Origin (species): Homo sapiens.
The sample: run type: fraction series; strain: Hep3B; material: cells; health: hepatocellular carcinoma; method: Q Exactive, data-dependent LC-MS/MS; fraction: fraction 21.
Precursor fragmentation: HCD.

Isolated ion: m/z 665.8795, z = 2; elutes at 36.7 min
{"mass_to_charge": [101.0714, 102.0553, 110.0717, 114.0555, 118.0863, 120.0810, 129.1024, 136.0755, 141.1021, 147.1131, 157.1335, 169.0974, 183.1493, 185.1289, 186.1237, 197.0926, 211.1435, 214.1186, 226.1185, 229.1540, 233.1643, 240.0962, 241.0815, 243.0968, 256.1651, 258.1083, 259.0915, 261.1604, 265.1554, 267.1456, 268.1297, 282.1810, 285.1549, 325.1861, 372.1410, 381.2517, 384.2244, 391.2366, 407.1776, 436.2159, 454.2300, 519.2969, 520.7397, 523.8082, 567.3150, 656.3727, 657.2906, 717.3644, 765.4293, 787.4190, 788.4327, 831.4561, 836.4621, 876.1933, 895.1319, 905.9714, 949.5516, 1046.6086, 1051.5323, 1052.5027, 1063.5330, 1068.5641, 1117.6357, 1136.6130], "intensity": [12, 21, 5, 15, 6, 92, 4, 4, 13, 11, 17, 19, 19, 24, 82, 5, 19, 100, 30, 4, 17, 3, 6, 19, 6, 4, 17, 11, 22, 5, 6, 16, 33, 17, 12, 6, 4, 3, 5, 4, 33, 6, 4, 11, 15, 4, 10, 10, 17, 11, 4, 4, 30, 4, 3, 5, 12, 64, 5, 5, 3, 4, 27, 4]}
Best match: NVAPLAVFQMLK
Confidence in the match: near certain
PTMs: none
Calculated monoisotopic mass: 1329.7479 Da
Share of listed intensity explained: 65%
Neutral mass: 1329.744 Da
Order not shown by the fragments: N1-V2, V7-F8, M10-L11
Peak assignments:
101.0714 → immonium Q
120.0810 → immonium F
129.1024 → y1-H2O
141.1021 → AP-CO internal
147.1131 → y1
157.1335 → LA-CO internal
169.0974 → AP internal
183.1493 → PL-CO internal
185.1289 → LA internal
186.1237 → a2
197.0926 → b2-NH3
211.1435 → PL internal
214.1186 → b2
267.1456 → b3-H2O
268.1297 → b3-NH3
282.1810 → APL internal
285.1549 → b3
381.2517 → VAPL internal
391.2366 → y3
519.2969 → y4
523.8082 → y9 2+
656.3727 → PLAVFQ internal
765.4293 → y6
836.4621 → y7
949.5516 → y8
1046.6086 → y9
1117.6357 → y10